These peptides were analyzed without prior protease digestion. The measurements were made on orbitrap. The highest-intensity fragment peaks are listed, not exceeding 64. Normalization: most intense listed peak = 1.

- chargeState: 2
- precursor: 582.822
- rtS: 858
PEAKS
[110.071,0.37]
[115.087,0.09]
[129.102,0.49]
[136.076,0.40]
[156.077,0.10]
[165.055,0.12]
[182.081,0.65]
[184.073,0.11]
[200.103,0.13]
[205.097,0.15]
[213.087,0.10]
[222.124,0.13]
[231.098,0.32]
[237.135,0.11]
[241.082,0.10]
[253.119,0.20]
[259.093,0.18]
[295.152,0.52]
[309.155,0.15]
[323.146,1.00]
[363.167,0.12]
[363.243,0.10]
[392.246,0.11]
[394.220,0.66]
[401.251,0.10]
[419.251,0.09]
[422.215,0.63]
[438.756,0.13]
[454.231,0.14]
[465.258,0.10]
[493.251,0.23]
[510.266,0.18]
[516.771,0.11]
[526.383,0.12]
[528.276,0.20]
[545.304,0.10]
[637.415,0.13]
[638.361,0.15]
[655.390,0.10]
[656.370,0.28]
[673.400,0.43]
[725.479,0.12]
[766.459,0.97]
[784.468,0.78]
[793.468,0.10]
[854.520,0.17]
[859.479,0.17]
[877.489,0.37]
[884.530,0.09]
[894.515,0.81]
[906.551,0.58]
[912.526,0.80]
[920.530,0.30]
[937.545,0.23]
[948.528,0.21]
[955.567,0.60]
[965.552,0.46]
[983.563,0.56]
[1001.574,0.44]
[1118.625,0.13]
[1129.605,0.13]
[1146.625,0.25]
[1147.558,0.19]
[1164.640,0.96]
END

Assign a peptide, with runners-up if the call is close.
EELRKKQAY
Probability correct: 99%

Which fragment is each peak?
ion	m/z
immonium Y	136.076
y1	182.081
int(QA)	200.103
a2	231.098
b2-H2O	241.082
y2	253.119
b2	259.093
y3-H2O	363.167
b4-H2O	510.266
int(LRKK)	526.383
b4	528.276
b5-H2O	638.361
b5	656.370
b6-H2O	766.459
b6	784.468
y6	793.468
a7	884.530
b7-H2O	894.515
y7	906.551
b7	912.526
a8	955.567
b8-H2O	965.552
b8	983.563
prec	1164.640